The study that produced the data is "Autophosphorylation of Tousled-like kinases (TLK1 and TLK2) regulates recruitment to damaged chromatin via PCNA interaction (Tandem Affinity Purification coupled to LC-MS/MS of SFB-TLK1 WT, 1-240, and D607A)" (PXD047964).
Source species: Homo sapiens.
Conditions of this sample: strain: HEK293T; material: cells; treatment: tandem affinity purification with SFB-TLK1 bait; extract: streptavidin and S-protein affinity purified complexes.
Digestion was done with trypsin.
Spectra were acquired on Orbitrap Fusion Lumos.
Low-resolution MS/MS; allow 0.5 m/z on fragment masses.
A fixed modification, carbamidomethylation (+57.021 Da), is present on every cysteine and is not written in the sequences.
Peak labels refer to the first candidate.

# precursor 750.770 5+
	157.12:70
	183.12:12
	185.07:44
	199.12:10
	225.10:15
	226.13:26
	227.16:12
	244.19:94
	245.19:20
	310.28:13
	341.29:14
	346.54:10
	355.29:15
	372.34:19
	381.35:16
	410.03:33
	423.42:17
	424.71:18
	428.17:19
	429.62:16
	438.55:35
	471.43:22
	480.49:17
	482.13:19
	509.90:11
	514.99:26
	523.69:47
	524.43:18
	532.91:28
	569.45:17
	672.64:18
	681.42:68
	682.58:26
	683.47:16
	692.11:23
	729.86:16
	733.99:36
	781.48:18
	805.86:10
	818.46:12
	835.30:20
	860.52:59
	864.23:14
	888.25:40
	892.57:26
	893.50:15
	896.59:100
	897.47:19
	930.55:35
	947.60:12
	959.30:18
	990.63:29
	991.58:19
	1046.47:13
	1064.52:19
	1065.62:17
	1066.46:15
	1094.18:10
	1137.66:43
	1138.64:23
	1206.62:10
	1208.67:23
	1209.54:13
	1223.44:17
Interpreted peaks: 896.59 [y26(3+)], 244.19 [y2], 157.12 [a2], 681.42 [y6], 185.07 [b2], 1137.66 [y10], 888.25 [y17(2+) or b17(2+)], 438.55 [b8(2+)], 410.03 [y7(2+)], 990.63 [y9], 532.91 [b10(2+)], 682.58 [y6 13C], 226.13 [y2-H2O], 1138.64 [y10 13C], 1208.67 [y11], 471.43 [y4], 482.13 [b9(2+)], 372.34 [y3], 428.17 [b4], 1064.52 [b10], 991.58 [y9 13C], 569.45 [y10(2+)], 341.29 [y6(2+)], 1209.54 [y11 13C], 1046.47 [b10-H2O], 818.46 [y7], 1094.18 [b32(3+)]
First choice: SPQN(+0.98)SHSHSTPSSSVRPNSPSPTALAFGDHPIVQPK, 0.80; SPQ(+0.98)NSHSHSTPSSSVRPNSPSPTALAFGDHPIVQPK, 0.15
Localization is not certain.
Protein match: Serine/threonine-protein kinase tousled-like 1 (TLK1, Q9UKI8)